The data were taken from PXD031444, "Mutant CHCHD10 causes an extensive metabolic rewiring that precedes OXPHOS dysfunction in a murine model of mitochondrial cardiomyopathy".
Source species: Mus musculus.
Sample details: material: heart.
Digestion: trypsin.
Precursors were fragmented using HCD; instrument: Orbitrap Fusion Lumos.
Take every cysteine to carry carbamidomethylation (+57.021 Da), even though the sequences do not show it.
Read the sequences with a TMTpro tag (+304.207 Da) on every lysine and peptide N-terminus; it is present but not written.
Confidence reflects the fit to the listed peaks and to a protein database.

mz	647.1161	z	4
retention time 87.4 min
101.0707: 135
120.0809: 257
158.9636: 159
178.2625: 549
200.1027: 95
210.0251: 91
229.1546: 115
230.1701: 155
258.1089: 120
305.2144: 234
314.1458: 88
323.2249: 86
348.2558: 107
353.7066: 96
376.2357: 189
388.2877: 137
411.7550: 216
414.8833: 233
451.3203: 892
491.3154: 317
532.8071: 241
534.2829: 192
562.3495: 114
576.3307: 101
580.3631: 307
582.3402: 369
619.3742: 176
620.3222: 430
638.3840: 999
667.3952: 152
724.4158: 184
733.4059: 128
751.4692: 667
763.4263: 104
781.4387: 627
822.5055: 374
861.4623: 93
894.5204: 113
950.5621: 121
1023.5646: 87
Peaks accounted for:
  451.3203 y1 +K
  580.3631 y2 +E
  667.3952 y3 +S
  724.4158 y4 +G
  781.4387 y5 +G
  894.5204 y6 +L
  1023.5646 y7 +E
  491.3154 b2 +SV
  638.3840 b3 +F
  751.4692 b4 +I
  822.5055 b5 +A
  950.5621 b6 +Q
  562.3495 y2-18
  353.7066 y4-18^2
  763.4263 y5-18
  200.1027 internal-AQ
  258.1089 internal-QE
  314.1458 internal-AQN
  101.0707 imm(Q)
  120.0809 imm(F)
  305.2144 whole tag
Hits:
  SVFIAQNVASLQELGGSEK (prob. 99%)
PTMs: only the fixed ones
Calculated monoisotopic mass: 2584.4358 Da
Intensity explained: 62%
Protein: E3 ubiquitin-protein ligase UBR4 (Ubr4, A2AN08)
Position in protein: 237-255
Protein's organism: Mus musculus
Stretches of unproven order: S1-V2, N7-Q12